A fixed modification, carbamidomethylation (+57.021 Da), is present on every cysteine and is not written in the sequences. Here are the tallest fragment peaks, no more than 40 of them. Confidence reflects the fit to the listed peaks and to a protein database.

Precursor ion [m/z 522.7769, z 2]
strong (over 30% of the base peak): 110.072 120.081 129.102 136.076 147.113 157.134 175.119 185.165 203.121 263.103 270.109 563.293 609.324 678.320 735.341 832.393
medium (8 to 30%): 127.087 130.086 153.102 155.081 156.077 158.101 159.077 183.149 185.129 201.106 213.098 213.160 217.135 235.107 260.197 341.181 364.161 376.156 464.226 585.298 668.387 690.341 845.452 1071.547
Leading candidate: VIPGDVAW[Dioxidation]R 90%
Formula: C47H73N13O14
Precursor error: -0.7 ppm
Share of listed intensity explained: 39%
Backbone bonds with an ion: 6 of 8
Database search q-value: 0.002
Neutral mass: 1043.539 Da
Ions assigned:
  175.12 y1
  185.17 a2
  213.16 b2
  270.11 int PGD
  464.23 y3
  563.29 y4
  678.32 y5
  735.34 y6
  832.39 y7

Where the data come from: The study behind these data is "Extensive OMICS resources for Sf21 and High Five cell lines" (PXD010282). Organisms in this study: Spodoptera frugiperda and Trichoplusia ni. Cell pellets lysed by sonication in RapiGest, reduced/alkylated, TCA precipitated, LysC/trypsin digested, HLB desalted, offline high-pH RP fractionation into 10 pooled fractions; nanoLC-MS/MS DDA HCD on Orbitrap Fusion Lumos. The sample: strain: Sf21; material: cells; extract: tryptic peptides, high pH reversed-phase prefractionated; method: MaxQuant Andromeda peak list, HCD FTMS. enzyme=trypsin. Processing: isotope clusters collapsed and converted to charge 1; other peaks left as measured.